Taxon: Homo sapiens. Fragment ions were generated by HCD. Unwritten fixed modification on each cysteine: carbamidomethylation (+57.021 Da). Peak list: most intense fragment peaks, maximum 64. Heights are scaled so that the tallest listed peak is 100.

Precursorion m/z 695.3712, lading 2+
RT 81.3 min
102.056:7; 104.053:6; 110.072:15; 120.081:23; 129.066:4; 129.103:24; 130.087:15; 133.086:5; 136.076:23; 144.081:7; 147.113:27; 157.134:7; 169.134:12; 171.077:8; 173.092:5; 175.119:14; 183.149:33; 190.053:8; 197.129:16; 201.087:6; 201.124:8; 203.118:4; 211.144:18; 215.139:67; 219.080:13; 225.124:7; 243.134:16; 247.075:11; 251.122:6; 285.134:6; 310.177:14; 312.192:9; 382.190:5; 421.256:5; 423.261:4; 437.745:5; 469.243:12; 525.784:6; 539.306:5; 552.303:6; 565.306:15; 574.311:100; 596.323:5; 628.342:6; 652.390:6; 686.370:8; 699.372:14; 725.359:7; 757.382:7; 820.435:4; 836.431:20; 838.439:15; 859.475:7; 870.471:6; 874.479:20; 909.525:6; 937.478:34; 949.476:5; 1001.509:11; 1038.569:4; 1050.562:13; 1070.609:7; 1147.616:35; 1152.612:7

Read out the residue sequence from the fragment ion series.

Converting the precursor at m/z 695.3712 (2+) to neutral mass gives 1388.728 Da.

y series, C-terminal residue first, counted from water plus a proton (19.018):
y1 147.113: +128.095 = K
y2 310.177: +163.064 = Y
y3 423.261: +113.084 = L/I
y4 552.303: +129.042 = E
y5 699.372: +147.069 = F
y6 836.431: +137.059 = H
y7 937.478: +101.047 = T
y8 1050.562: +113.084 = L/I
y9 1147.616: +97.054 = P
What remains between the final y ion and the whole peptide (MH+)? 242.12 = a mass that would fit E + L/I, or K + N, or N + Q

Reading from the N-terminal end, the b series starts at a proton (1.007):
b2 243.134: +242.127 = a mass that would fit E + L/I, or K + N
b ion 838.439: +595.305 = a gap, left open

These steps get as far as [gap 242.127]PLTHFELYK, leaving the gaps open. Each L may be isoleucine.

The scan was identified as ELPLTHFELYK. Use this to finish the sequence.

EL accounts for the 242.127 gap (calc. 242.127).
Its calculated mass is 1388.734 Da, and the precursor gives 1388.728.

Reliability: near certain
Explained peaks: 102.056 a1, 110.072 H immonium, 120.081 F immonium, 129.103 y1-18, 130.087 y1-17, 136.076 Y immonium, 147.113 y1, 183.149 int LP-28, 211.144 int LP, 215.139 a2, 225.124 b2-18, 243.134 b2, 285.134 int HF, 310.177 y2, 312.192 a3, 423.261 y3, 469.243 y7^2+, 525.784 y8^2+, 552.303 y4, 565.306 y9-18^2+, 574.311 y9^2+, 596.323 int PLTHF, 686.370 prec-18^2+, 699.372 y5, 725.359 int PLTHFE, 820.435 b7-18, 836.431 y6, 838.439 b7, 937.478 y7, 949.476 b8-18, 1050.562 y8, 1147.616 y9